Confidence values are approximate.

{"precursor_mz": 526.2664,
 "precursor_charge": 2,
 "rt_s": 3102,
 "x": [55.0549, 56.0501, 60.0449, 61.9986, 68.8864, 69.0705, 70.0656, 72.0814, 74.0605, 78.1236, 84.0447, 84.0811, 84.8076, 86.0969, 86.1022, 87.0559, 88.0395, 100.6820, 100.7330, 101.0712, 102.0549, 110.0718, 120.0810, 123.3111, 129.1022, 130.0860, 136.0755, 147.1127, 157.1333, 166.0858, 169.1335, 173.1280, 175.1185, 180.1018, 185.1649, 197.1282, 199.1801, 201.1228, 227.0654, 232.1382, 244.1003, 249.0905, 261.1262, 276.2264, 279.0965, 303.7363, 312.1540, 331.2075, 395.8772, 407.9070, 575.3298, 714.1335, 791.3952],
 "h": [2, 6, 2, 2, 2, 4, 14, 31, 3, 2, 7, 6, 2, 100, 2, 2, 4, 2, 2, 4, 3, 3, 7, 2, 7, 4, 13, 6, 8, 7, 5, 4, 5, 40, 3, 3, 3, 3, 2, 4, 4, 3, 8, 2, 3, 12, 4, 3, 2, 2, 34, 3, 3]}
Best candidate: IM[Oxidation]TDPFVGR
Probability: 0.99
Modifications: oxidation on M2
Chemical formula: C46H74N12O14S
Calculated monoisotopic mass: 1050.5168 Da
Share of listed intensity explained: 54%
Backbone bonds with an ion: 5 of 8
Protein match: Elongation factor G (fusA, A0A3F3HA15)
Residues: 325-333
Order not fixed by the main ion series: I1-M2, T3-D4, P5-F6
Marked peaks: 70.0656 [imm(P)]; 72.0814 [imm(V)]; 74.0605 [imm(T)]; 86.0969 [imm(L/I)]; 88.0395 [imm(D)]; 120.0810 [imm(F)]; 175.1185 [y1]; 197.1282 [b2-CH4SO]; 232.1382 [y2]; 249.0905 [internal M[Oxidation]T]; 261.1262 [b2]; 331.2075 [y3]; 575.3298 [y5]; 791.3952 [y7]

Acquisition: Sampled organism(s): Fructobacillus tropaeoli. Experimental condition: strain: CRL 2034; material: cell-free extract; medium: MRSf; time: 24 h growth; extract: size-exclusion chromatography selenium peak fraction, trypsin digest. Digestion: trypsin. The instrument in this experiment was Q Exactive HF; ions were fragmented by HCD.